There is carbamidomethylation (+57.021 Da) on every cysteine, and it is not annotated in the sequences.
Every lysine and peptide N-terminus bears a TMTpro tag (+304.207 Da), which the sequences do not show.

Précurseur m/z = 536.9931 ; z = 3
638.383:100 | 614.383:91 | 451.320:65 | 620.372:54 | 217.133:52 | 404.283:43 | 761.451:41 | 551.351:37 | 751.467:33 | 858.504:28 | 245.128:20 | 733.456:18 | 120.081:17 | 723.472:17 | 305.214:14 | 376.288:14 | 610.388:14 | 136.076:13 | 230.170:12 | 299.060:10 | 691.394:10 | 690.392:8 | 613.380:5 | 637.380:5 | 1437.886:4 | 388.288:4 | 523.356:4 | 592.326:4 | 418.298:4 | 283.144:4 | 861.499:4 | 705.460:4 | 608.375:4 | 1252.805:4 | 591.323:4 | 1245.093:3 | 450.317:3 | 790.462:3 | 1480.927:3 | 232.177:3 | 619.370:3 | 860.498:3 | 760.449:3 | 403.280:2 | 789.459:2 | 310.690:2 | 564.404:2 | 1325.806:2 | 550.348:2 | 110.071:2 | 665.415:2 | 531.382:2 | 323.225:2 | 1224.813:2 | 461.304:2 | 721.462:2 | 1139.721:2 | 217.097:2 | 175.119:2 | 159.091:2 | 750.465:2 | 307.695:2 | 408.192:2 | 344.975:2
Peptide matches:
#1 VFSIPFYK	high
Mods: only the fixed ones | Elemental formula: C68[13C]14H123N11[15N]4O17 | Explained intensity: 82% | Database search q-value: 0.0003 | Measured neutral mass: 1607.957 Da | Residues whose order the peaks leave open: none
Ions assigned: 451.320 -> y1; 614.383 -> y2; 307.695 -> y2++; 761.451 -> y3; 858.504 -> y4; 404.283 -> b1; 551.351 -> b2; 638.383 -> b3; 751.467 -> b4; 620.372 -> b3-H2O; 733.456 -> b4-H2O; 376.288 -> a1; 523.356 -> a2; 610.388 -> a3; 723.472 -> a4; 217.133 -> int PF-CO; 245.128 -> int PF; 408.192 -> int PFY; 120.081 -> Imm-F; 136.076 -> Imm-Y; 305.214 -> whole tag

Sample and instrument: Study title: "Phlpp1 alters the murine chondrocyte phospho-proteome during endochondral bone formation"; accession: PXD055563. The sample was obtained from Mus musculus. Sample conditions: material: chondrocytes; extract: total protein (unenriched); fraction: 06. Enzyme used for proteolysis: trypsin. Measurements were performed with Orbitrap Fusion Lumos as the instrument.